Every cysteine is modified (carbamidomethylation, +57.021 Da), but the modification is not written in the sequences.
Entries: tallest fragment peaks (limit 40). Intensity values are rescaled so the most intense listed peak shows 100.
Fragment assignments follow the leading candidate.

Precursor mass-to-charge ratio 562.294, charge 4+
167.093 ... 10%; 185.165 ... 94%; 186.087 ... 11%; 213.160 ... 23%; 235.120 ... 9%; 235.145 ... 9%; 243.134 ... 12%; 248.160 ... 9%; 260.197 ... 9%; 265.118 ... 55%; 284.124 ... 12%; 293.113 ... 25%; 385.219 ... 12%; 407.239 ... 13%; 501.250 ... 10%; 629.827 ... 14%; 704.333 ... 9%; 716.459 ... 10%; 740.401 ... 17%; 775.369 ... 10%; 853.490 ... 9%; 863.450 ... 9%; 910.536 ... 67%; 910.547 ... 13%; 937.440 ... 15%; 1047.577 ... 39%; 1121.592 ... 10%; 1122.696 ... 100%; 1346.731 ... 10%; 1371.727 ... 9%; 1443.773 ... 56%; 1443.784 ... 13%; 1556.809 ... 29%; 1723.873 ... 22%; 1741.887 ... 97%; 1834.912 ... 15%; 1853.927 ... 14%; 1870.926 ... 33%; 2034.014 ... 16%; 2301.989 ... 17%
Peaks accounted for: 248.160 (y2 +TK), 385.219 (y3 +H), 740.401 (y6 +NQL), 853.490 (y7 +L), 1121.592 (y9 +HM), 629.827 (y10(2+) +H), 1371.727 (y11 +I), 1556.809 (y13 +NA), 1741.887 (y15 +GQ), 1870.926 (y16 +E), 2034.014 (y17 +Y), 213.160 (b2 +LV), 1723.873 (y15-H2O), 1853.927 (y16-NH3), 185.165 (a2), 186.087 (int(GQ)), 265.118 (int(YE-CO)), 293.113 (int(YE))
Top hit: LVYEGQNAIHHMLNQLHTK - 99%
Modifications: none
Chemical formula: C99H156N30O28S
Calculated monoisotopic mass: 2245.1426 Da
Share of listed intensity explained: 52%
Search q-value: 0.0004
Source protein: L-type lectin-like domain-containing protein (NEMVEDRAFT_v1g129670, A7SS96)
Protein's organism: Nematostella vectensis

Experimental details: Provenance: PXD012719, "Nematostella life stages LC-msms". Taxon: Nematostella vectensis. The proteins underwent trypsin digestion. Spectra were acquired on Q Exactive. These are deconvoluted peaks, so an ion of higher charge, the precursor included, can appear at its 1+ m/z.